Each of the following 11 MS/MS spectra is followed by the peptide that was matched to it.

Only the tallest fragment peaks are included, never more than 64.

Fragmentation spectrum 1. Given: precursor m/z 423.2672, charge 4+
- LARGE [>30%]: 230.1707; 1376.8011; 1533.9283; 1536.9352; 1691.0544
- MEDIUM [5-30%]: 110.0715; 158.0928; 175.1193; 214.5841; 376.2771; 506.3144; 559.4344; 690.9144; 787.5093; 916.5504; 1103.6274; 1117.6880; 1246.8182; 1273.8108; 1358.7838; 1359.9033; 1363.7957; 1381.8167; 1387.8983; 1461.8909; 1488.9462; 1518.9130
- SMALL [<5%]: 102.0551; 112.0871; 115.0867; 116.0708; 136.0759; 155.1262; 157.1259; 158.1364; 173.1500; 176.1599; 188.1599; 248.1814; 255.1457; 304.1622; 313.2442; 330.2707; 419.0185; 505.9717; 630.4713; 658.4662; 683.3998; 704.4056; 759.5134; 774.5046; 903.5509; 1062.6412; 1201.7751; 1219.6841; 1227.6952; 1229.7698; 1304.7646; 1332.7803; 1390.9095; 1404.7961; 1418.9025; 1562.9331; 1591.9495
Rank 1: [TMT6plex]-K[TMT6plex]AEEK[TMT6plex]LER
Probability: 0.90
Theoretical neutral mass: 1689.0394 Da; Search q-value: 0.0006; Measured neutral mass: 1689.040 Da
Fragment matches:
m/z 230.1707: cleaved tag
m/z 175.1193: y1
m/z 1273.8108: b5
m/z 916.5504: b4
m/z 787.5093: b3
m/z 1103.6274: y7
m/z 158.0928: y1-NH3
m/z 559.4344: a1
m/z 112.0871: R-NH3 immonium
m/z 102.0551: E immonium
m/z 759.5134: a3
m/z 903.5509: y5
m/z 658.4662: b2
m/z 774.5046: y4
m/z 304.1622: y2
m/z 630.4713: a2

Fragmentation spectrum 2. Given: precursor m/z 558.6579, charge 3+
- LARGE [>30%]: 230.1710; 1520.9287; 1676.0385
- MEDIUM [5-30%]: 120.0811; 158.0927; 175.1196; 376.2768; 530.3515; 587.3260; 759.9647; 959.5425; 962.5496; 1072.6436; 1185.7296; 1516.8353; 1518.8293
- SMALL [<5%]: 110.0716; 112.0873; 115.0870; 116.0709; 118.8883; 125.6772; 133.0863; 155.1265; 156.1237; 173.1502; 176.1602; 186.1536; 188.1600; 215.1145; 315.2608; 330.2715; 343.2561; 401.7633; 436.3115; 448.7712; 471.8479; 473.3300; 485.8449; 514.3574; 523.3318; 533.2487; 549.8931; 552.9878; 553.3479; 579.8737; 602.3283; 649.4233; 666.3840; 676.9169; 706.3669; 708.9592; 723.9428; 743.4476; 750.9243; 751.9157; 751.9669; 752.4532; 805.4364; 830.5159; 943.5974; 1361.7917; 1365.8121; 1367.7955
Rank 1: [TMT6plex]-NK[TMT6plex]ELEIAQDR
Probability: 0.98
Theoretical neutral mass: 1672.9514 Da; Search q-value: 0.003; Measured neutral mass: 1672.952 Da
Fragment matches:
m/z 230.1710: cleaved tag
m/z 175.1196: y1
m/z 1072.6436: b5
m/z 1185.7296: b6
m/z 158.0927: y1-NH3
m/z 830.5159: b3
m/z 943.5974: b4
m/z 1367.7955: b8-NH3
m/z 112.0873: R-NH3 immonium
m/z 602.3283: y5
m/z 552.9878: p-NH3³⁺

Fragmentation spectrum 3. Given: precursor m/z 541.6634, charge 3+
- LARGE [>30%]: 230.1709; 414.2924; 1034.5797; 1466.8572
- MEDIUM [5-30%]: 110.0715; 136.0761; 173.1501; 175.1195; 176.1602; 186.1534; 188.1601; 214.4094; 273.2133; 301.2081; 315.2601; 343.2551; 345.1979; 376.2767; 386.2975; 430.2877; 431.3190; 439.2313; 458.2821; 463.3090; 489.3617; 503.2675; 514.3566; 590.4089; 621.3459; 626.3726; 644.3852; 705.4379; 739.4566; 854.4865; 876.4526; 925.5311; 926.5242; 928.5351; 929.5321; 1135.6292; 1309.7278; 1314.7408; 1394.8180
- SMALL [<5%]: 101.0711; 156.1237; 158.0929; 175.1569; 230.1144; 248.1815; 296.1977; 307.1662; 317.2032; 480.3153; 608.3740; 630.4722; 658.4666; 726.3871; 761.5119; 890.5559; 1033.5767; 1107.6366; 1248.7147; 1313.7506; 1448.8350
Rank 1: [TMT6plex]-AK[TMT6plex]MEDTLK[TMT6plex]
Probability: 0.90
Theoretical neutral mass: 1621.9682 Da; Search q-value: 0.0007; Measured neutral mass: 1621.968 Da
Fragment matches:
m/z 230.1709: cleaved tag
m/z 376.2767: y1
m/z 590.4089: y3
m/z 273.2133: a1
m/z 301.2081: b1
m/z 489.3617: y2
m/z 705.4379: y4
m/z 761.5119: a3
m/z 630.4722: a2
m/z 658.4666: b2
m/z 1033.5767: b5

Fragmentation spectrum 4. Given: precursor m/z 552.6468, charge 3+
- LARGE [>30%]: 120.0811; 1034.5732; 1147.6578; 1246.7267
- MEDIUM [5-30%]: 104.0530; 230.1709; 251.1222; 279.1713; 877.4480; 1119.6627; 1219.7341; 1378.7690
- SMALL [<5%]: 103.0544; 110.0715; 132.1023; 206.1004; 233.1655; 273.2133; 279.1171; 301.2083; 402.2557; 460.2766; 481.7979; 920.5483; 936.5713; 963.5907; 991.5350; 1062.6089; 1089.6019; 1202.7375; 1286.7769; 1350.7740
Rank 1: [TMT6plex]-ATC[Carbamidomethyl]K[TMT6plex]DLVMFI
Probability: 0.99
Theoretical neutral mass: 1654.9192 Da; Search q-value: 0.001; Measured neutral mass: 1654.919 Da
Fragment matches:
m/z 1034.5732: b5
m/z 1147.6578: b6
m/z 120.0811: F immonium
m/z 1246.7267: b7
m/z 279.1713: y2
m/z 230.1709: cleaved tag
m/z 251.1222: internal-MF-CO
m/z 104.0530: M immonium
m/z 1119.6627: a6
m/z 132.1023: y1
m/z 301.2083: b1
m/z 279.1171: internal-MF
m/z 460.2766: b4²⁺
m/z 402.2557: b2
m/z 273.2133: a1

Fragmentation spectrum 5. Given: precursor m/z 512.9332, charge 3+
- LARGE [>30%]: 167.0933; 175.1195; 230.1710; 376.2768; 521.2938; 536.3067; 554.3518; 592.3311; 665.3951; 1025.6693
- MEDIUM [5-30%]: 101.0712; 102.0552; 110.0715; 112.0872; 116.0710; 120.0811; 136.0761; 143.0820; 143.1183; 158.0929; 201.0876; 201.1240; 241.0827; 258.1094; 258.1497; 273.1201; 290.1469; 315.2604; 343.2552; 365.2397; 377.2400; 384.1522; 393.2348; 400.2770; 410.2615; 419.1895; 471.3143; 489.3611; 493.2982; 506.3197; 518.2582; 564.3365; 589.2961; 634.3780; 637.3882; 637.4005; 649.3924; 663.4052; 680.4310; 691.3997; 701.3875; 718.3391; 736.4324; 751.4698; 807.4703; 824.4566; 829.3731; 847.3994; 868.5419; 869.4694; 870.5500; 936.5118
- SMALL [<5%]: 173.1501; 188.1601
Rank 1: [TMT6plex]-YQAVQEAVEDR
Probability: 0.99
Theoretical neutral mass: 1535.7783 Da; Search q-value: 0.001; Measured neutral mass: 1535.778 Da
Fragment matches:
m/z 521.2938: b2
m/z 230.1710: cleaved tag
m/z 592.3311: b3
m/z 175.1195: y1
m/z 393.2348: b1
m/z 564.3365: a3
m/z 290.1469: y2
m/z 589.2961: y5
m/z 691.3997: b4
m/z 136.0761: Y immonium
m/z 718.3391: y6
m/z 419.1895: y3
m/z 518.2582: y4
m/z 101.0712: Q immonium
m/z 158.0929: y1-NH3
m/z 829.3731: y7-NH3
m/z 493.2982: a2
m/z 102.0552: E immonium
m/z 273.1201: y2-NH3
m/z 365.2397: a1
m/z 663.4052: a4
m/z 112.0872: R-NH3 immonium

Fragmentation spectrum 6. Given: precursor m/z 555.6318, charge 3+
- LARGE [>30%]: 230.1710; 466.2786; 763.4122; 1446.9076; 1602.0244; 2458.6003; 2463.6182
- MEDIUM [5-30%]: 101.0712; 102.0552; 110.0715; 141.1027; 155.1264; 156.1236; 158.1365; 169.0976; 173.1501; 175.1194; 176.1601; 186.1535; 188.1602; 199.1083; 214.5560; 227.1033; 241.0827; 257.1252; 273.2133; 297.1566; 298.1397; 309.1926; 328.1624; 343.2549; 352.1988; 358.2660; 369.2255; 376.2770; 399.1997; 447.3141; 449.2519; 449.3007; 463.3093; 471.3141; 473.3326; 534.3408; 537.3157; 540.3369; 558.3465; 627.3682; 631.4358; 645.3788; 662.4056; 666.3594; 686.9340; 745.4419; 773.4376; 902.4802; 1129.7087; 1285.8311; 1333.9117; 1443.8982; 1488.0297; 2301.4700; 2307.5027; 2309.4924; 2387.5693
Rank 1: [TMT6plex]-LQSSQEPEAPPPR
Probability: 0.99
Theoretical neutral mass: 1663.8732 Da; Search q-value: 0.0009; Measured neutral mass: 1663.874 Da
Fragment matches:
m/z 230.1710: cleaved tag
m/z 466.2786: y4
m/z 763.4122: y7
m/z 537.3157: y5
m/z 471.3141: b2
m/z 558.3465: b3
m/z 343.2549: b1
m/z 101.0712: Q immonium
m/z 773.4376: b5
m/z 102.0552: E immonium
m/z 175.1194: y1
m/z 369.2255: y3
m/z 666.3594: y6
m/z 627.3682: b4-H2O
m/z 645.3788: b4
m/z 352.1988: y3-NH3
m/z 298.1397: internal-PEA
m/z 449.2519: y4-NH3
m/z 902.4802: b6
m/z 540.3369: b3-H2O
m/z 745.4419: a5

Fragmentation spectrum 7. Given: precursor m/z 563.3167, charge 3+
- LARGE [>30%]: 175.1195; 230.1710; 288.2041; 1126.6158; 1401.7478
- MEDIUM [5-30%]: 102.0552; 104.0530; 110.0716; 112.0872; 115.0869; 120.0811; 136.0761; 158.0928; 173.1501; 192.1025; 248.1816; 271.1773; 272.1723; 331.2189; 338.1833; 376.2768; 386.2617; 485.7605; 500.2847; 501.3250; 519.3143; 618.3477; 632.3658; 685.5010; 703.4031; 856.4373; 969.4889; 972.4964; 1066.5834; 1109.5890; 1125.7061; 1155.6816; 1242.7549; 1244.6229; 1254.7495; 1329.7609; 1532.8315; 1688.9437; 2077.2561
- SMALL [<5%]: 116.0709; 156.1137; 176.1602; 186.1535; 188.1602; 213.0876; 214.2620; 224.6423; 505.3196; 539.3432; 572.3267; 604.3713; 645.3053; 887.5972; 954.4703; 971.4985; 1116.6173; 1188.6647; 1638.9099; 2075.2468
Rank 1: [TMT6plex]-TLGMAISERPDLR
Probability: 0.99
Theoretical neutral mass: 1686.9290 Da; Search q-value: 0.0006; Measured neutral mass: 1686.928 Da
Fragment matches:
m/z 288.2041: y2
m/z 230.1710: cleaved tag
m/z 175.1195: y1
m/z 703.4031: b5
m/z 632.3658: b4
m/z 501.3250: b3
m/z 331.2189: b1
m/z 158.0928: y1-NH3
m/z 112.0872: R-NH3 immonium
m/z 102.0552: E immonium
m/z 500.2847: y4
m/z 271.1773: y2-NH3
m/z 104.0530: M immonium
m/z 604.3713: a4
m/z 1188.6647: b9

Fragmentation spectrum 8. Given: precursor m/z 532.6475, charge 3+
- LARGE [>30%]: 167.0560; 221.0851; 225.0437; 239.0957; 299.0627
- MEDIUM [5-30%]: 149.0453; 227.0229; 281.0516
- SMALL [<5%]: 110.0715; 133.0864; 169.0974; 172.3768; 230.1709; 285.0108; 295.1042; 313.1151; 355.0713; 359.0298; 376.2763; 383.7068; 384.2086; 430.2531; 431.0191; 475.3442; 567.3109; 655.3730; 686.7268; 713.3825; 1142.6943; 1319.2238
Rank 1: [TMT6plex]-EAHAQAGVQVK[TMT6plex]
Probability: 0.90
Theoretical neutral mass: 1594.9197 Da; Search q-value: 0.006; Measured neutral mass: 1594.921 Da
Fragment matches:
m/z 230.1709: cleaved tag
m/z 567.3109: b3
m/z 376.2763: y1
m/z 475.3442: y2
m/z 110.0715: H immonium
m/z 430.2531: b2
m/z 383.7068: b5²⁺

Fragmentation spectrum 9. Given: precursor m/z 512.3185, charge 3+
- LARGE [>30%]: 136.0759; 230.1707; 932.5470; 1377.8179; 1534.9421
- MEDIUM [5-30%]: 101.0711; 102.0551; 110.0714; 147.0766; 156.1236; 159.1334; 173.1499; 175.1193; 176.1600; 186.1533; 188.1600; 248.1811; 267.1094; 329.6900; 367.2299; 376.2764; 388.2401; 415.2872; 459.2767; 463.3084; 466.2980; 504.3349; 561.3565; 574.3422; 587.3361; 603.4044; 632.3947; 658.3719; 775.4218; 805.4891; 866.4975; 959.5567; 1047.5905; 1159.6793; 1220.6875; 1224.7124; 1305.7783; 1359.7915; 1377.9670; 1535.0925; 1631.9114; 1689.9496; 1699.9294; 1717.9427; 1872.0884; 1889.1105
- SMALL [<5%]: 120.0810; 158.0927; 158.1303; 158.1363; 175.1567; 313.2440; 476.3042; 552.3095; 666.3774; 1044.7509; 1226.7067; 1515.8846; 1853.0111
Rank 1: [TMT6plex]-TK[TMT6plex]EDVQK[TMT6plex]
Probability: 0.85
Theoretical neutral mass: 1533.9335 Da; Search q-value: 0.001; Measured neutral mass: 1533.934 Da
Fragment matches:
m/z 230.1707: cleaved tag
m/z 1534.9421: p
m/z 932.5470: b4
m/z 376.2764: y1
m/z 101.0711: Q immonium
m/z 603.4044: y3
m/z 504.3349: y2
m/z 102.0551: E immonium
m/z 1159.6793: b6

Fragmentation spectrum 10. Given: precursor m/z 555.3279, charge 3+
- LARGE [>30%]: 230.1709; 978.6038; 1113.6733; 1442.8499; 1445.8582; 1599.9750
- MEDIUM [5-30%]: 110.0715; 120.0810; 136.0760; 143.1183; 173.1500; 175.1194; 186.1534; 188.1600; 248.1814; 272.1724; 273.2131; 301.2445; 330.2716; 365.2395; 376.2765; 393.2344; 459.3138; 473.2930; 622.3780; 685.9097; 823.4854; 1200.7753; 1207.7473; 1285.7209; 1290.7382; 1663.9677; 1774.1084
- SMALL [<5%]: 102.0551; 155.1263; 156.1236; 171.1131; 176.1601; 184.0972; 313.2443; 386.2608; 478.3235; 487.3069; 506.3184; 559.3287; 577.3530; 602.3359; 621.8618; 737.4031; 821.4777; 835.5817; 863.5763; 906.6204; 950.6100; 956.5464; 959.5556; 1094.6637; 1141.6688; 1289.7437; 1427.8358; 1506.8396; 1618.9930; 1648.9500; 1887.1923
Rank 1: [TMT6plex]-YIK[TMT6plex]DYM[Oxidation]K[TMT6plex]
Probability: 0.90
Theoretical neutral mass: 1662.9624 Da; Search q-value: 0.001; Measured neutral mass: 1662.962 Da
Fragment matches:
m/z 230.1709: cleaved tag
m/z 1113.6733: a5
m/z 978.6038: b4
m/z 376.2765: y1
m/z 622.3780: y3-CH4SO
m/z 393.2344: b1
m/z 1663.9677: p
m/z 136.0760: Y immonium
m/z 1207.7473: y6-CH4SO
m/z 365.2395: a1
m/z 459.3138: y2-CH4SO
m/z 506.3184: b2
m/z 950.6100: a4
m/z 1094.6637: y5-CH4SO
m/z 863.5763: b3
m/z 737.4031: y4-CH4SO
m/z 1141.6688: b5
m/z 835.5817: a3
m/z 478.3235: a2

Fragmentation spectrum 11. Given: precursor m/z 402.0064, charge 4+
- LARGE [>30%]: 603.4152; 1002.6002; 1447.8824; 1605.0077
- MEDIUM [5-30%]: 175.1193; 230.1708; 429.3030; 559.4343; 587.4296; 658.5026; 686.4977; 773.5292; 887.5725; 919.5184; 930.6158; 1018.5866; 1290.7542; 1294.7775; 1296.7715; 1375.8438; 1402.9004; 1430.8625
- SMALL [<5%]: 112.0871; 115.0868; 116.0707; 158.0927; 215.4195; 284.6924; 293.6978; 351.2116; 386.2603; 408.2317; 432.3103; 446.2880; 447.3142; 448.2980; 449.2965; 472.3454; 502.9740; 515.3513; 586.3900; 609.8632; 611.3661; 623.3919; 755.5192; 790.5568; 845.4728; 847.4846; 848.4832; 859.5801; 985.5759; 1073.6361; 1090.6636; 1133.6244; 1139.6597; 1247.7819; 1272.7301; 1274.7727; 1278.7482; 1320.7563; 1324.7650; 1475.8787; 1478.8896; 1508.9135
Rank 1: [TMT6plex]-K[TMT6plex]VSNDAK[TMT6plex]R
Probability: 0.99
Theoretical neutral mass: 1603.9978 Da; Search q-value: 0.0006; Measured neutral mass: 1603.996 Da
Fragment matches:
m/z 1605.0077: p
m/z 603.4152: y3
m/z 1002.6002: b5
m/z 230.1708: cleaved tag
m/z 175.1193: y1
m/z 887.5725: b4
m/z 773.5292: b3
m/z 1018.5866: y7
m/z 587.4296: b1
m/z 658.5026: a2
m/z 559.4343: a1
m/z 919.5184: y6
m/z 686.4977: b2
m/z 515.3513: y2-NH3
m/z 158.0927: y1-NH3
m/z 859.5801: a4
m/z 985.5759: b5-NH3
m/z 112.0871: R-NH3 immonium
m/z 1073.6361: b6
m/z 293.6978: y3-NH3²⁺
m/z 351.2116: y4-NH3²⁺
m/z 586.3900: y3-NH3
m/z 755.5192: b3-H2O
m/z 408.2317: y5-NH3²⁺

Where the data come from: Organism: Homo sapiens. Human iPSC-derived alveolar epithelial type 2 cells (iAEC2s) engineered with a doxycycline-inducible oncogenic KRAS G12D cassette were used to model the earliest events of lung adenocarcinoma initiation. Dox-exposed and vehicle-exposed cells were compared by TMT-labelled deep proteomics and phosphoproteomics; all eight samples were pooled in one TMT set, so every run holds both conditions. Protein digestion was performed with trypsin. Acquisition instrument: Q Exactive HF-X. Fragments with a clear isotope pattern were recalculated as singly charged ions.